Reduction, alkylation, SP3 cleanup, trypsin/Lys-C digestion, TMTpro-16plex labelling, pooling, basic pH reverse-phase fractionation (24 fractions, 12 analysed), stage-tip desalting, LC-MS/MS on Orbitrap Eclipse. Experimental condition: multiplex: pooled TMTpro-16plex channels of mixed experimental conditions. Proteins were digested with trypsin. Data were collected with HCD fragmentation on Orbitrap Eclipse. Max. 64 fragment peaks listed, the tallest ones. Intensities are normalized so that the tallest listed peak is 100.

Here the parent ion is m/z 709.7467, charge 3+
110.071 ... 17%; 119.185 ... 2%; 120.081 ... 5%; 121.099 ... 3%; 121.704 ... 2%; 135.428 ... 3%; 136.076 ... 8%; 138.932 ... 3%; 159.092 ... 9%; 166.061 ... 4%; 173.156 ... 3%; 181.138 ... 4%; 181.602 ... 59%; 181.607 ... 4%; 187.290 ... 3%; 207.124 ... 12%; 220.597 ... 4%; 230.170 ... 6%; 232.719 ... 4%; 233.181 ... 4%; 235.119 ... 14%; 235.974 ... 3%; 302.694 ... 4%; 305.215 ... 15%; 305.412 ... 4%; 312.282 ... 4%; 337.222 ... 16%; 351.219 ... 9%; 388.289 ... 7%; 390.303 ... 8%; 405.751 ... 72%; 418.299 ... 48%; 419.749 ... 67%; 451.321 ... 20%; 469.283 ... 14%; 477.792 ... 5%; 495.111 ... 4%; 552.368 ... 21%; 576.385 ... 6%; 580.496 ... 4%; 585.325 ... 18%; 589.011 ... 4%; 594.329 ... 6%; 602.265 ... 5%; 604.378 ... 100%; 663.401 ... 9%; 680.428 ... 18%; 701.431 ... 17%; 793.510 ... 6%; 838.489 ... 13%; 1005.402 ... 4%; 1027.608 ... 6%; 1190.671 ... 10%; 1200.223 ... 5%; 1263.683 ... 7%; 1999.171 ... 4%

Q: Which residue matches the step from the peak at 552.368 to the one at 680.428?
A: Observed 128.060, residue mass 128.059, matched to glutamine (Q).

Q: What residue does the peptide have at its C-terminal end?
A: Lysine, written K.

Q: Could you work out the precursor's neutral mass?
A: It comes to 2126.218 Da, via (m/z − 1.00728) × 3.

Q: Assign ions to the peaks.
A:
mz,ion
451.321,y1
552.368,y2
680.428,y3
793.510,y4
1027.608,y6
1190.671,y7
418.299,b1
604.378,b2
701.431,b3
838.489,b4
419.749,b4(2+)
469.283,b5(2+)
594.329,b7(2+)
663.401,y3-17
585.325,b7-18(2+)
390.303,a1
576.385,a2
207.124,PH-28 internal
235.119,PH internal
110.071,imm H
120.081,imm F
136.076,imm Y
159.092,imm W
305.215,cleaved tag

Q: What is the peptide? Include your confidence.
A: [+304.2071]-IWPHVYSFLQTK[+304.2071]
Confidence: 0.99
Alternative assignments: -

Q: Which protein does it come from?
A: GTP:AMP phosphotransferase AK3, mitochondrial (Ak3, Q9WTP7), residues 204 to 215.

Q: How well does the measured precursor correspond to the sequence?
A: Compared with the calculated m/z (709.7464), the error amounts to +0.4 ppm.

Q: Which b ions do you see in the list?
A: b1, b2, b3, b4, b5 and b7.